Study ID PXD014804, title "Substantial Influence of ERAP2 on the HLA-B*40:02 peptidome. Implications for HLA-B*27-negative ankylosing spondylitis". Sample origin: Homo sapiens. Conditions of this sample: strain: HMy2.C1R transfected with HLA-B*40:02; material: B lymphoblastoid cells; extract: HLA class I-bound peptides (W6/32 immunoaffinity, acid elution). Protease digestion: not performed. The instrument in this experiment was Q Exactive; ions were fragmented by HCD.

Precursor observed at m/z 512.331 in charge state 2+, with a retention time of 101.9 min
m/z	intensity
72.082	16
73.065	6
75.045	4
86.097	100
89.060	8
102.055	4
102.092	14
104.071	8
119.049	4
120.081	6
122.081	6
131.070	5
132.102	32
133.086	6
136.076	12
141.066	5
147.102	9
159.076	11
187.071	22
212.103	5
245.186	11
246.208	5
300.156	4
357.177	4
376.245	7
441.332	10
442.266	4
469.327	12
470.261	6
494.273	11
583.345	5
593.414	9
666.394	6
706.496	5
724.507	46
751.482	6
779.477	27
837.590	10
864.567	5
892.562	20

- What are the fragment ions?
  y1 +L	132.102
y2 +L	245.186
y6	724.507
y7 +L	837.590
b2 +GE	187.071
b3 +L	300.156
b6 +PRL	666.394
b7 +L	779.477
b8 +L	892.562
a2	159.076
a7	751.482
a8	864.567
internal PRLLL	593.414
imm(L/I)	86.097
imm(E)	102.055

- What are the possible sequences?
  GELPRLLLL
Chance of being right: 99%